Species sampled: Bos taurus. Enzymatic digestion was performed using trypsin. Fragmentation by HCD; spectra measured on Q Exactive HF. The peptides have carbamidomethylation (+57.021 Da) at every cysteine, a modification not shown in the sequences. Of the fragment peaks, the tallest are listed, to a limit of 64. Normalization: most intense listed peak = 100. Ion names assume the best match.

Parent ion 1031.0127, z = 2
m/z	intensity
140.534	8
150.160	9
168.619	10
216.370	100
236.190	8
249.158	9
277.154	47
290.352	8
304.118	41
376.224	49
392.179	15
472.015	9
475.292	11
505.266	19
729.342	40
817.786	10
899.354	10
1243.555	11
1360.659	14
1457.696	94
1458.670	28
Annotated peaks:
1360.659  y12
1457.696  y13
729.342  y13++
277.154  b2
376.224  b3
475.292  b4
249.158  a2
Shortlist:
1. YLVVEPPEGEGALCLVCR	90%
Calculated monoisotopic mass: 2060.0071 Da | Error: +1.8 ppm | Intensity explained: 48% | Cleavages seen: 5 of 17 | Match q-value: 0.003 | Protein: EPM2A interacting protein 1 (EPM2AIP1, A0AAA9T2N9) | Protein's organism: Bos taurus | Neutral mass: 2060.011 Da